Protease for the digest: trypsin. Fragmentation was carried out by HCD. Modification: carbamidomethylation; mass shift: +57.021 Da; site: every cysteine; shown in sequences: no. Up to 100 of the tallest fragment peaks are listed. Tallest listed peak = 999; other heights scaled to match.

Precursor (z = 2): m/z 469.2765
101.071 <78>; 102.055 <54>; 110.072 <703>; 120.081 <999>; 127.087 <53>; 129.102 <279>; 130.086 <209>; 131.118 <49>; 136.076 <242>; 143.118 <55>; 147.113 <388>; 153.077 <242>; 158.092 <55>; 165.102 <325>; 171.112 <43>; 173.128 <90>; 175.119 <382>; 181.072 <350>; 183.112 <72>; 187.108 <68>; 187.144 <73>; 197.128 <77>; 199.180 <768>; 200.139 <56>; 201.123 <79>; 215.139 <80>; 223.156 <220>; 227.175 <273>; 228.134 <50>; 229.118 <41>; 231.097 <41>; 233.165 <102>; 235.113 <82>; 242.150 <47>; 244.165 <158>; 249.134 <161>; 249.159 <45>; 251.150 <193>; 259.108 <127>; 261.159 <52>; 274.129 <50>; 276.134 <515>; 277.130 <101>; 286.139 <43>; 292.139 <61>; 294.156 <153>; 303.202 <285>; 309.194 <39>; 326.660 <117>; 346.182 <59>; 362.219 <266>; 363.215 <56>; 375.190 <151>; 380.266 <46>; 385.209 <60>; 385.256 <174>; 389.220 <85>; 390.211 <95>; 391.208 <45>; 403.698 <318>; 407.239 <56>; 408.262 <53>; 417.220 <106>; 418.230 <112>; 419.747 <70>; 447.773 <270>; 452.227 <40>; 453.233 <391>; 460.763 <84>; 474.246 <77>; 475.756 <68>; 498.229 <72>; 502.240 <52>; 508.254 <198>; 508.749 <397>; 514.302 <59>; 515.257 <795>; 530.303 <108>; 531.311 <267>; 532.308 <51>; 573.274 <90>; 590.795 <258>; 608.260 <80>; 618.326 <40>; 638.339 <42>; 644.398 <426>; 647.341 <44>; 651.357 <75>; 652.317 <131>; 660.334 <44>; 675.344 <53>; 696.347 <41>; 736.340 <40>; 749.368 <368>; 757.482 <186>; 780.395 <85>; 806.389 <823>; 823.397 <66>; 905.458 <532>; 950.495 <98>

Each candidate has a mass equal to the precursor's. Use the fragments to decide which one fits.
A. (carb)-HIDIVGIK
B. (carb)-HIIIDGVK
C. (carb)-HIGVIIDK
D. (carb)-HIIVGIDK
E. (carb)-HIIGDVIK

B; (carb)-HIIIDGVK. The number of matched b and y ions is 5 for A, 9 for B, 5 for C, 7 for D and 7 for E.

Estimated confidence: strong, 90%
Peak labels:
110.072 → imm H
644.398 → y6
147.113 → y1
181.072 → b1
303.202 → y3
129.102 → y1-H2O
531.311 → y5
153.077 → a1
130.086 → y1-NH3
757.482 → y7
294.156 → b2
418.230 → y4
460.763 → precursor-NH3^2
385.209 → int IDGV
407.239 → b3
286.139 → int IDG